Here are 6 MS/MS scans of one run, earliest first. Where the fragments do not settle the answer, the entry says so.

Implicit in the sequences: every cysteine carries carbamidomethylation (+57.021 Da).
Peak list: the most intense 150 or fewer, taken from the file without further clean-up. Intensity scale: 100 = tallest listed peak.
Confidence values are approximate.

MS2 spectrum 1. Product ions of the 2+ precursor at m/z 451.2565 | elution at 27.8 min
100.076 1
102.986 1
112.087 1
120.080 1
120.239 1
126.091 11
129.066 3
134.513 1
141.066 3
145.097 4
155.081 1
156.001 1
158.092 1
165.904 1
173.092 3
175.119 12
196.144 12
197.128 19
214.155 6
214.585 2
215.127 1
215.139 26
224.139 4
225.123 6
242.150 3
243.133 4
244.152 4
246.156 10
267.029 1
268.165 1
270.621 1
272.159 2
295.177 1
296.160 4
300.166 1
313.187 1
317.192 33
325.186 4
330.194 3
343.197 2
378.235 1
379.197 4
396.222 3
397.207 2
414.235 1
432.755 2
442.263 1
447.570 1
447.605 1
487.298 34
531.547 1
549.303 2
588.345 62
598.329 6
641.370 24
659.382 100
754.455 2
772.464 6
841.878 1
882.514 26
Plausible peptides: no reliable match

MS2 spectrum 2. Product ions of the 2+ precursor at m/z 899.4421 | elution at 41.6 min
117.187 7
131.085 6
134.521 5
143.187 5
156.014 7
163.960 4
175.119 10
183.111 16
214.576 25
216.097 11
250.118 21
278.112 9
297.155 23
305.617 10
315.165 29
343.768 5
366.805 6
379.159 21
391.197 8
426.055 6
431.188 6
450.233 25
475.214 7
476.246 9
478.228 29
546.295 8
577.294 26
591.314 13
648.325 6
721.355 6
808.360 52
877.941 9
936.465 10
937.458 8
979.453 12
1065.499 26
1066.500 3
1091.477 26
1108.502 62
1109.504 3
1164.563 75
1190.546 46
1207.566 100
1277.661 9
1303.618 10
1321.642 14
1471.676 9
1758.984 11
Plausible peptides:
* VTNYIVEK[Carbamyl]CATTAER: 0.90
Mass error: -1.7 ppm | Bonds covered: 10 of 14 | Protein: Titin (Ttn, A2ASS6) | Position in protein: 32942-32956
Peak labels: 175.119 is y1, 476.246 is y4, 577.294 is y5, 648.325 is y6, 808.360 is y7, 979.453 is y8, 1108.502 is y9, 1207.566 is y10, 315.165 is b3, 478.228 is b4, 591.314 is b5, 1091.477 is y9-17, 1190.546 is y10-17, 1303.618 is y11-17, 183.111 is b2-18, 297.155 is b3-18, 450.233 is a4, 216.097 is int(TN), 250.118 is int(NY-28), 278.112 is int(NY), 379.159 is int(TNY), 391.197 is int(NYI), 1109.504 is y9 isotope

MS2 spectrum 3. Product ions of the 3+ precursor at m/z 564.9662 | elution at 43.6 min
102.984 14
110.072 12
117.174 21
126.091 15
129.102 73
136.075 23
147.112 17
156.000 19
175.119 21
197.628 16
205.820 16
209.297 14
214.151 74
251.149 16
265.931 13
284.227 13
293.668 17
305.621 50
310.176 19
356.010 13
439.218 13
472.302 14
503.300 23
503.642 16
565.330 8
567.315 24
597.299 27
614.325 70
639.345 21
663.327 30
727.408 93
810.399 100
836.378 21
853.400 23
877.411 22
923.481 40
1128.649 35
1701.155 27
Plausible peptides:
* AK[Acetyl]NATQILNEKEYK isolated at M+1: 0.45
* AK[Acetyl]N[Deamidated]ATQILNEKEYK: 0.30
* AKNATQILNEK[Acetyl]EYK isolated at M+1: 0.05
* AK[Acetyl]NATQ[Deamidated]ILNEKEYK: 0.05
Peak labels for the leading candidate: 147.112 is y1, 310.176 is y2, 439.218 is y3, 567.315 is y4, 810.399 is y6, 923.481 is y7, 129.102 is y1-18, 126.091 is Imm-K(ac)-17, 136.075 is Imm-Y

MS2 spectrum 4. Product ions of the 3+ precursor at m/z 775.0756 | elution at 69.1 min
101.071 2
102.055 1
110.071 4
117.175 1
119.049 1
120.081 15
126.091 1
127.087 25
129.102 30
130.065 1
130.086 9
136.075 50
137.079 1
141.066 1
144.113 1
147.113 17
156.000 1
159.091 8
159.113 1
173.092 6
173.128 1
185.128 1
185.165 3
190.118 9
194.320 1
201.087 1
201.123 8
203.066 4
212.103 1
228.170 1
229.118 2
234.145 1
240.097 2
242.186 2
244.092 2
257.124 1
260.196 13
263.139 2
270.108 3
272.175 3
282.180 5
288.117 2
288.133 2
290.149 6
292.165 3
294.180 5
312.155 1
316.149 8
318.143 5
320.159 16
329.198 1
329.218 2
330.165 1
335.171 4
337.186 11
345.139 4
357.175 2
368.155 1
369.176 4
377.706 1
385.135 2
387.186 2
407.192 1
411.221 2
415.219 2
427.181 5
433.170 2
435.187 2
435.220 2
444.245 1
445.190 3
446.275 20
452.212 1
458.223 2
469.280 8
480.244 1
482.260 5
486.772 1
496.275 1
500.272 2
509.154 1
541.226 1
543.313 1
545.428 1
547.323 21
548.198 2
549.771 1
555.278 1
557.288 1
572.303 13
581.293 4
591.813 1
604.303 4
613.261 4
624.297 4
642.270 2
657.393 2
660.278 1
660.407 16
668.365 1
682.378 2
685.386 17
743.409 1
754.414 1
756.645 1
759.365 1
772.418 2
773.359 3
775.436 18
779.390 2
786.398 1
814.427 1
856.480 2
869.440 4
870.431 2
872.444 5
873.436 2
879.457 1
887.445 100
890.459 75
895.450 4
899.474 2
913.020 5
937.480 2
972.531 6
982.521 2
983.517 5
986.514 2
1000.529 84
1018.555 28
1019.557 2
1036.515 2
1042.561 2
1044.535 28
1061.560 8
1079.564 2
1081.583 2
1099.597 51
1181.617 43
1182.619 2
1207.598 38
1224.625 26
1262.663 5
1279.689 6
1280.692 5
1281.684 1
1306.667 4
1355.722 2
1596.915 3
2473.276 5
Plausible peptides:
* KVTDQISDIVYK[Acetyl]DDLTWLK isolated at M+1: 0.99
Bonds covered: 16 of 18 | Protein: Nebulin (Neb, A0A571BF58) | Position in protein: 5558-5576
Peak labels: 147.113 is y1, 260.196 is y2, 446.275 is y3, 547.323 is y4, 660.407 is y5, 890.459 is y7, 228.170 is b2, 329.218 is b3, 444.245 is b4, 572.303 is b5, 685.386 is b6, 772.418 is b7, 887.445 is b8, 1000.529 is b9, 1099.597 is b10, 1262.663 is b11, 129.102 is y1-18, 130.086 is y1-17, 242.186 is y2-18, 872.444 is y7-18, 873.436 is y7-17, 1042.561 is y8-18, 555.278 is b5-17, 668.365 is b6-17, 754.414 is b7-18, 377.706 is b7-18^2, 869.440 is b8-18, 435.220 is b8-18^2, 982.521 is b9-18, 1081.583 is b10-18, 879.457 is b15-18^2, 1079.564 is b18-18^2, 657.393 is a6, 972.531 is a9, 173.128 is int(VT-28), 201.123 is int(VT), 203.066 is int(SD), 229.118 is int(DI), 244.092 is int(DQ), 263.139 is int(VY), 288.133 is int(TW), 312.155 is int(DLT-18), 316.149 is int(VTD), 330.165 is int(DLT), 345.139 is int(TDQ), 357.175 is int(DQI), 415.219 is int(SDIV), 445.190 is int(DDLT), 458.223 is int(TDQI), 101.071 is Imm-Q, 126.091 is Imm-K(ac)-17, 136.075 is Imm-Y, 159.091 is Imm-W, 137.079 is Imm-Y isotope, 983.517 is b9-18 isotope

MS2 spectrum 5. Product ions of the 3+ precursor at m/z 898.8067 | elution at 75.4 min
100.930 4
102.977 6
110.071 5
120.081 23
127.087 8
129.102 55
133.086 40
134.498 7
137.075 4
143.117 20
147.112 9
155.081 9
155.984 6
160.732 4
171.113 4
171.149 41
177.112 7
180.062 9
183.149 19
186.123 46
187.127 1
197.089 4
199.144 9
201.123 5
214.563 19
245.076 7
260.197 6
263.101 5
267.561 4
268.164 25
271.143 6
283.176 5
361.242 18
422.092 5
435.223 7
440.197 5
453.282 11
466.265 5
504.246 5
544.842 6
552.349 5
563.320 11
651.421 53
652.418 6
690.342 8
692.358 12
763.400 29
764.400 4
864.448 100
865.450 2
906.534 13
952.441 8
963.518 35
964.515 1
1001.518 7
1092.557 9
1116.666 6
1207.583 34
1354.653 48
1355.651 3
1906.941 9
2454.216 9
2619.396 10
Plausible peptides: no peptide assigned

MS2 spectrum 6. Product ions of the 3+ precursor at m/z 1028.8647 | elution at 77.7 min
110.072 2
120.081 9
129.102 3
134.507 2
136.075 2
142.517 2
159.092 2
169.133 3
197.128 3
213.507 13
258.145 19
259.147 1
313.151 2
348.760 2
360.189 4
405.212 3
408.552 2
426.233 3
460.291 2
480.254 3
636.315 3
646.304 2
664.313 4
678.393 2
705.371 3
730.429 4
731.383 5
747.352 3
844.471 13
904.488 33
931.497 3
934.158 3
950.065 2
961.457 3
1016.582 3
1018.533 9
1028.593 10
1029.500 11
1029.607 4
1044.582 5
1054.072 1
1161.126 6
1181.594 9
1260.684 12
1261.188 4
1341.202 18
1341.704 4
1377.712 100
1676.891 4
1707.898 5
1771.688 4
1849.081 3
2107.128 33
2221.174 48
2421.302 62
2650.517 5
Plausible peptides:
* SGLFCVTVNPYK[Acetyl]WLPVYNPEVVAAYR: 0.90
Mass error: +4.7 ppm | Bonds covered: 13 of 25 | Specificity: one end was not made by the enzyme
Peak labels: 480.254 is y4, 678.393 is y6, 904.488 is y8, 1018.533 is y9, 1181.594 is y10, 1377.712 is y12, 1676.891 is y14, 2107.128 is y17, 1054.072 is y17^2, 2221.174 is y18, 2421.302 is y20, 1260.684 is y21^2, 258.145 is b3, 405.212 is b4, 664.313 is b6, 646.304 is b6-18, 747.352 is b7-18, 961.457 is b9-17, 636.315 is a6, 169.133 is int(PV-28), 197.128 is int(PV), 120.081 is Imm-F, 136.075 is Imm-Y, 159.092 is Imm-W, 259.147 is b3 isotope, 1261.188 is y21^2 isotope

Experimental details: The sample was taken from Mus musculus. The sample: genotype: PABPN1 knockdown (shRNA); extract: acetyl-lysine peptide enrichment. Digestion was done with trypsin. The spectra were recorded on Q Exactive.